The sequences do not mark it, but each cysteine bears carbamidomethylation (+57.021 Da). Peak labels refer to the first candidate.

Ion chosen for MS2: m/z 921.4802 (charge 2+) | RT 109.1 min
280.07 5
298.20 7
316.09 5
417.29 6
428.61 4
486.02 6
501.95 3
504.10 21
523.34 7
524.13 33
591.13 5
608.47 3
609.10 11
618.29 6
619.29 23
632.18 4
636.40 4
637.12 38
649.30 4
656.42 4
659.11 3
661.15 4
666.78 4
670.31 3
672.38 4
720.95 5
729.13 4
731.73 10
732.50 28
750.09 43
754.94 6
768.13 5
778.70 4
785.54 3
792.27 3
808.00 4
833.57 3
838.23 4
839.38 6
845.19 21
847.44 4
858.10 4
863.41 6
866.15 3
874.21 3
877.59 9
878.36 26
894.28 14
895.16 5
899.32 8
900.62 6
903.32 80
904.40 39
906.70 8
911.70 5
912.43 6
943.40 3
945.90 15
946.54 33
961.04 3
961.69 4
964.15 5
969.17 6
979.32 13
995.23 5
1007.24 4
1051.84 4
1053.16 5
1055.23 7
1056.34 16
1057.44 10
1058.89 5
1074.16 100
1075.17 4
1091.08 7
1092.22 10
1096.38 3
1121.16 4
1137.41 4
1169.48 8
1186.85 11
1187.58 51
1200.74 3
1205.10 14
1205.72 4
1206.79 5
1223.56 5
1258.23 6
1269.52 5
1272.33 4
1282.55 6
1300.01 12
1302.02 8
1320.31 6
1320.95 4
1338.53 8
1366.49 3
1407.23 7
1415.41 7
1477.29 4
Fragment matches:
| m/z | ion |
|---|---|
| 280.07 | b3-H2O |
| 316.09 | y2 |
| 417.29 | y3 |
| 504.10 | y4 |
| 524.13 | b5-H2O |
| 619.29 | y5 |
| 637.12 | b6-H2O |
| 732.50 | y6 |
| 845.19 | y7 |
| 878.36 | b8-H2O |
| 946.54 | y8 |
| 979.32 | b9-H2O |
| 1056.34 | y9-H2O |
| 1057.44 | y9-H2O 13C |
| 1074.16 | y9 |
| 1075.17 | y9 13C |
| 1169.48 | y10-H2O |
| 1187.58 | y10 |
| 1223.56 | b11 |
| 1338.53 | b12 |
Top candidate: EPAEDILQTLLDSTYK(+6.02) (prob. 0.99)
Mods: a heavy SILAC label on K16
Molecular formula: C75[13C]6H130N18O30
Theoretical neutral mass: 1840.9402 Da
Precursor mass error: +3.1 ppm
Cleavages seen: 9 of 15
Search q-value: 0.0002
Protein match: Lanosterol 14-alpha demethylase (Cyp51a1, Q8K0C4)
Species: Mus musculus
Precursor neutral mass: 1840.946 Da
Order not fixed by the main ion series: E1-I6, Y15-K16

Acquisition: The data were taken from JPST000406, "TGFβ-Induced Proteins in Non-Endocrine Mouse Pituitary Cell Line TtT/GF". This one is from Mus musculus. Protein digestion was performed with trypsin. These spectra were measured on LTQ Orbitrap. Low-resolution MS/MS; allow 0.5 m/z on fragment masses.